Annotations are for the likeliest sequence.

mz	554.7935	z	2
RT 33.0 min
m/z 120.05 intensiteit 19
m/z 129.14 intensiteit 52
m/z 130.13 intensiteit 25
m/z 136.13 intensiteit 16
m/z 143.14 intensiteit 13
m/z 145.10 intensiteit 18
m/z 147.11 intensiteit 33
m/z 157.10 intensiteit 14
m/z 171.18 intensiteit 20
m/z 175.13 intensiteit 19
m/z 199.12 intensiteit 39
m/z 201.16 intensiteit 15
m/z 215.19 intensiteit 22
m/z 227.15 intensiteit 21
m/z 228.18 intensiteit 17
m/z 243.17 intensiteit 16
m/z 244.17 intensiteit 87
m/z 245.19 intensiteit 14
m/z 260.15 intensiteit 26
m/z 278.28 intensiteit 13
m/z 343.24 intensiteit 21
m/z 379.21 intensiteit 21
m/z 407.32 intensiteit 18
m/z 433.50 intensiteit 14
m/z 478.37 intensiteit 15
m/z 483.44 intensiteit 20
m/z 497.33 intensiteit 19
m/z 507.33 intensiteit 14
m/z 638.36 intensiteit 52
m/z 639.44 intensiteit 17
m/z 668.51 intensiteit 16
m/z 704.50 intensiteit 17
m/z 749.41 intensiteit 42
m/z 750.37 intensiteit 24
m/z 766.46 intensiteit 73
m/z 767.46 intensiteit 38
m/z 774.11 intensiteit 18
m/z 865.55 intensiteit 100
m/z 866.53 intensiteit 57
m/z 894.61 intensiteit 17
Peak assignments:
120.05,imm(F)
129.14,y1-H2O
145.10,b2
147.11,y1
243.17,y2-NH3
244.17,b3
260.15,y2
343.24,b4
407.32,y3
433.50,y7++
478.37,y4
638.36,y5
639.44,y5 isotope
749.41,y6-NH3
750.37,y6-NH3 isotope
766.46,y6
767.46,y6 isotope
865.55,y7
866.53,y7 isotope
Interpretation: SGVVQC(cam)AFIK [0.99]
Theoretical neutral mass: 1107.5747 Da; Matched intensity: 65%; Bonds covered: 8 of 9; Protein: Malate dehydrogenase (A0A913X2K8); Location: 275-284; Species: Exaiptasia diaphana

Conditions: The sample analysed here came from Exaiptasia diaphana. Proteins were proteolysed with trypsin. Instrument: Orbitrap Fusion Lumos (fragmentation by HCD). Low-resolution MS/MS; allow 0.5 m/z on fragment masses.